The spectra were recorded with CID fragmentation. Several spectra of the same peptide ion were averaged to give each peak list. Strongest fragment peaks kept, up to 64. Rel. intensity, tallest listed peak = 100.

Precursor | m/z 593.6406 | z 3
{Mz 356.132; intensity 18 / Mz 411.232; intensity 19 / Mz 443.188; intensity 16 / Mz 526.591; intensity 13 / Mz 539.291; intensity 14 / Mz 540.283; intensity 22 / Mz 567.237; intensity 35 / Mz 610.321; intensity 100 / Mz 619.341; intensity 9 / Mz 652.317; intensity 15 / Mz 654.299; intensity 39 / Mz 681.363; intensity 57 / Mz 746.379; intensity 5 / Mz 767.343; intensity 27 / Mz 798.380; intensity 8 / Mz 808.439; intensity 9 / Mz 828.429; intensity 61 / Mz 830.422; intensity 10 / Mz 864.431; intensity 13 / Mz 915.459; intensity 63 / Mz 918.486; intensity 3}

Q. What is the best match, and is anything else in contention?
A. ALPEENPLSFAAQAAIH
Assignment confidence: 99%

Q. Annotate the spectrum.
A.
b4 411.232
y5 539.291
b5 540.283
int(PEENP) 567.237
y6 610.321
b6 654.299
y7 681.363
y8 828.429
b8 864.431
y9 915.459

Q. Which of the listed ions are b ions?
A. b4, b5, b6 and b8.

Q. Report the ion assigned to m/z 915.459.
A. You are looking at y9 at m/z 915.459, which corresponds to the last 9 residues (SFAAQAAIH), charge 1+.